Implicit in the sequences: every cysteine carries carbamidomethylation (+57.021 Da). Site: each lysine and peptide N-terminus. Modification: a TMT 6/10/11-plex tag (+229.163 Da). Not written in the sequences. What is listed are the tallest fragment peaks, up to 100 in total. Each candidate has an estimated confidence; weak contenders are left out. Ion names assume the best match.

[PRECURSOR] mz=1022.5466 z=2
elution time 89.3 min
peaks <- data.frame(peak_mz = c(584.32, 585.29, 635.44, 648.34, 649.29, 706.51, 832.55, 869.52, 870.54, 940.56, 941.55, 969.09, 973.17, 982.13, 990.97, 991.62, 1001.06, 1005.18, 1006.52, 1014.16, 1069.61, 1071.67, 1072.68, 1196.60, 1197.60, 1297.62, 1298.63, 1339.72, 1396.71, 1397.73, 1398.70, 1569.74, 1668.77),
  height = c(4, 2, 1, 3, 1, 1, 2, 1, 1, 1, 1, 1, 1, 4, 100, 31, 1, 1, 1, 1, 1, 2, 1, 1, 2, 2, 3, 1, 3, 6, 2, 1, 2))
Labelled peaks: 635.44 = y(4); 869.52 = y(6); 940.56 = y(7); 1396.71 = y(12); 648.34 = b(4); 649.29 = b(4) 13C; 941.55 = y(7) 13C
ID: M[Oxidation]VGDVTGAQAYASTAK
Confidence in the match: probable
Mods: oxidation on M1
Formula: C82[13C]8H148N20[15N]2O29S
Calculated monoisotopic mass: 2043.0712 Da
Precursor mass error: +3.6 ppm
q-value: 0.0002
Neutral mass: 2043.079 Da
Order not fixed by the main ion series: M1-D4, V5-Q9, Y11-A12, S13-K16

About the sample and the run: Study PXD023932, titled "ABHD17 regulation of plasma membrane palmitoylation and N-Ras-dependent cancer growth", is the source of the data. The sample comes from Homo sapiens. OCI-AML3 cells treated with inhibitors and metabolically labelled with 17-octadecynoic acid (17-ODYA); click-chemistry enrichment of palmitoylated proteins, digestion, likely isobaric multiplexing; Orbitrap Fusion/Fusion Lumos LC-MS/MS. The sample: strain: OCI-AML3; material: cells. Digestion was done with trypsin. These are CID spectra. Fragment m/z values are accurate only to about 0.5.